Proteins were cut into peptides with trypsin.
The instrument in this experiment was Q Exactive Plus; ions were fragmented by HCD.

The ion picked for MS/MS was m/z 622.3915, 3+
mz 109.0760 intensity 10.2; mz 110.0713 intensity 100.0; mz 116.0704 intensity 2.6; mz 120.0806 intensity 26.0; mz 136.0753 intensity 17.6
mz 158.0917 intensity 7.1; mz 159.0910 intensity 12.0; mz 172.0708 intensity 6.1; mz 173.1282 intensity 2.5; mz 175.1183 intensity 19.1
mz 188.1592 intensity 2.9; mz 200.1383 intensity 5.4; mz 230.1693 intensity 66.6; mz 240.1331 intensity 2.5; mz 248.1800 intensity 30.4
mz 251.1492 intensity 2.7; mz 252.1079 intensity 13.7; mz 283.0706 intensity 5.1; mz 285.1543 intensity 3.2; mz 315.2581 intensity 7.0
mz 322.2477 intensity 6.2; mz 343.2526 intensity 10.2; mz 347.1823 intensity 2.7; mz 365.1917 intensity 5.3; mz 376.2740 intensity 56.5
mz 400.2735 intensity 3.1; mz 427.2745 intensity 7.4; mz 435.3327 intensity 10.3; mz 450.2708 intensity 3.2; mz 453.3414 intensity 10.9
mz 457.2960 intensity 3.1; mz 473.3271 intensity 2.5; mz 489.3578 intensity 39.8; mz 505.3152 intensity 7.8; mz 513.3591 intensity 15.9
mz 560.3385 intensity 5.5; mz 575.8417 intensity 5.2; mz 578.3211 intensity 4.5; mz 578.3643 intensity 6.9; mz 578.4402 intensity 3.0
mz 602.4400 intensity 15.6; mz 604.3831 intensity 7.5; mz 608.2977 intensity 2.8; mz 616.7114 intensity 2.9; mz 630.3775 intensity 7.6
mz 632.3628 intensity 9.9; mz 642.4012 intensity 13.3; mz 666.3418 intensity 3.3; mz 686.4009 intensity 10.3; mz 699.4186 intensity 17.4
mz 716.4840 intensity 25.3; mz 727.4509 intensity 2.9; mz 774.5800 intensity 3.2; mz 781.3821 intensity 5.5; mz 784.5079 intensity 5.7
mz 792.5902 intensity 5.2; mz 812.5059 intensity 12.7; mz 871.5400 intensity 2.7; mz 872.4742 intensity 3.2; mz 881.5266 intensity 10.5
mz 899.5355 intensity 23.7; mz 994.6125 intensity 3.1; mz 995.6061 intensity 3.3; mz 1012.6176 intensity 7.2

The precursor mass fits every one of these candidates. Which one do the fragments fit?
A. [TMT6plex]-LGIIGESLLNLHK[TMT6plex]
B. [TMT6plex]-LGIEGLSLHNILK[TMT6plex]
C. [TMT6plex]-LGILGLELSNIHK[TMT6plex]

Select B ([TMT6plex]-LGIEGLSLHNILK[TMT6plex]). b and y ions with a match: 8 for A, 14 for B and 4 for C.

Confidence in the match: 0.99
Explained peaks: 110.07 (imm H), 230.17 (intact tag), 251.15 (int(LH)), 252.11 (int(HN)), 315.26 (a(1)), 343.25 (b(1)), 365.19 (int(LHN)), 376.27 (y(1)), 400.27 (b(2)), 427.27 (y(5)^2), 489.36 (y(2)), 513.36 (b(3)), 602.44 (y(3)), 616.71 (prec-NH3^3), 632.36 (b(10)^2), 642.40 (b(4)), 699.42 (b(5)), 716.48 (y(4)), 784.51 (a(6)), 812.51 (b(6)), 871.54 (a(7)), 881.53 (b(7)-H2O), 899.54 (b(7)), 994.61 (b(8)-H2O), 1012.62 (b(8))